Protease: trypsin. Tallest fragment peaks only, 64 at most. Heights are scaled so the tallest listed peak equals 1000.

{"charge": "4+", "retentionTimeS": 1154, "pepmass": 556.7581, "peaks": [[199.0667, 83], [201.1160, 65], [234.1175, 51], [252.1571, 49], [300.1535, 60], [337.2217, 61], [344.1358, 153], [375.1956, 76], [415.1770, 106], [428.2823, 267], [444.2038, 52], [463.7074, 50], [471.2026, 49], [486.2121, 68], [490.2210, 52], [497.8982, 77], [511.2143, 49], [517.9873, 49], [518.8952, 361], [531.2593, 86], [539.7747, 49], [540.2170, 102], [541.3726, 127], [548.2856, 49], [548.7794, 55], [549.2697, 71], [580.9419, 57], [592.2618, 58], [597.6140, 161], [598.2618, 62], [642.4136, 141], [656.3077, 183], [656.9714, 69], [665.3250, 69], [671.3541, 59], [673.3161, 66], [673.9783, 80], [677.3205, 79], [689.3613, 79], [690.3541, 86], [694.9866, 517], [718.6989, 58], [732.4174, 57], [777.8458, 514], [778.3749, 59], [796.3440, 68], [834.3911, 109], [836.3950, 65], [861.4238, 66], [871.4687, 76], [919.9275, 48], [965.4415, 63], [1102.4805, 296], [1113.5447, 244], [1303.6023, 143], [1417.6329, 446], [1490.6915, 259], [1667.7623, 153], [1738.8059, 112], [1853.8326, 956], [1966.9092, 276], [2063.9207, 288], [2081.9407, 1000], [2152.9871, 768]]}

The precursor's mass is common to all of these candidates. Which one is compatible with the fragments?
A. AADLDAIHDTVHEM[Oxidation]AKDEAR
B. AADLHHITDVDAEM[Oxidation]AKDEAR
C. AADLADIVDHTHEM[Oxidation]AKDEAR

A

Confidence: very strong, 99%
Peak identities:
y3: 375.1956
y4: 490.2210
y6: 689.3613
y7: 836.3950
y8: 965.4415
y9: 1102.4805
y12: 1417.6329
y13 2+: 777.8458
y13 3+: 518.8952
y14: 1667.7623
y14 2+: 834.3911
y15: 1738.8059
y16: 1853.8326
y17: 1966.9092
y17 3+: 656.3077
y18: 2081.9407
y19: 2152.9871
b5: 486.2121
y6-H2O: 671.3541
y13-CH4SO: 1490.6915
y18-H2O: 2063.9207
internal ADL: 300.1535
internal ADLD: 415.1770
internal AKDE: 444.2038